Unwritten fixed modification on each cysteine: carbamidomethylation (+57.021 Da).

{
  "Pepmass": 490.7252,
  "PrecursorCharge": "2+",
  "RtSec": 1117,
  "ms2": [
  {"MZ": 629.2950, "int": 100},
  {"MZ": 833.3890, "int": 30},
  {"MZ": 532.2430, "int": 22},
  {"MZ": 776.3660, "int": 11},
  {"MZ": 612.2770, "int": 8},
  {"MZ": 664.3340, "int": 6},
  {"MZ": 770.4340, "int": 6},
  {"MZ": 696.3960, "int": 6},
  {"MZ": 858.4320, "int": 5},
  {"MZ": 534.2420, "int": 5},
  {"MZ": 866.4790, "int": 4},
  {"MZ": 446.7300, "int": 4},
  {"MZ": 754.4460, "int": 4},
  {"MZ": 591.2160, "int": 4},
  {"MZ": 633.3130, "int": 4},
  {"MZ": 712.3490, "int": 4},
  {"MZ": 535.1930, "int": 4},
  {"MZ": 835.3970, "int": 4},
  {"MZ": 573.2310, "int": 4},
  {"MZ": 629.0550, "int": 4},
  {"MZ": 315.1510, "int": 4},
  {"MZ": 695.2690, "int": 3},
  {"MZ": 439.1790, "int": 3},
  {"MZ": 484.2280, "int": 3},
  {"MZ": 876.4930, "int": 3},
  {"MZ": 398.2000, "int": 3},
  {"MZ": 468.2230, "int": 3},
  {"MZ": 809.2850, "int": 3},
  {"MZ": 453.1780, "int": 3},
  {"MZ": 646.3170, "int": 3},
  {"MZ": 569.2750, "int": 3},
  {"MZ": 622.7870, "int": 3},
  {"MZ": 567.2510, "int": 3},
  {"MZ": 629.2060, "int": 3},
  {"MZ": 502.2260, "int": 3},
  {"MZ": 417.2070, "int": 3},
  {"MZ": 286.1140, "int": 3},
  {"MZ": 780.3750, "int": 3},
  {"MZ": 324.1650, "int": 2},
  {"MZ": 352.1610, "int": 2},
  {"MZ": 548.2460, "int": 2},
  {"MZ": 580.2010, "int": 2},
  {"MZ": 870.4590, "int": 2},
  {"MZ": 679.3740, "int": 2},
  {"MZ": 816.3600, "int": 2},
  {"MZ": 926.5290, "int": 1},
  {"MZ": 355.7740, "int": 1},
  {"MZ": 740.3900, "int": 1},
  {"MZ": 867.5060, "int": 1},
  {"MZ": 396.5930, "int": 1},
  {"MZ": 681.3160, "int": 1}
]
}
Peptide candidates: {"FGFPDNQR": "98%"}
Mods: none
Chemical formula: C44H61N13O13
Theoretical neutral mass: 979.4512 Da
Precursor error: -15.6 ppm
Backbone bonds with an ion: 4 of 7
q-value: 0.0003
Protein's organism: Periconia digitata
Precursor neutral mass: 979.436 Da
Residues whose order the peaks leave open: D5-R8
Matched peaks:
629.2950	y5+
833.3890	y7+
532.2430	y4+
776.3660	y6+
612.2770	y5-NH3+
315.1510	y5++
417.2070	y7++
324.1650	a3+
352.1610	b3+
816.3600	y7-NH3+

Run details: This one is from Periconia digitata. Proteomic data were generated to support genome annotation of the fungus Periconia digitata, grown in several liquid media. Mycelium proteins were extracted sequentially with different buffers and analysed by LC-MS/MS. Recorded for this sample: strain: Y3 (CNCM I-4278); material: mycelium. The proteins underwent trypsin digestion. The mass spectrometer used for acquisition was timsTOF Pro.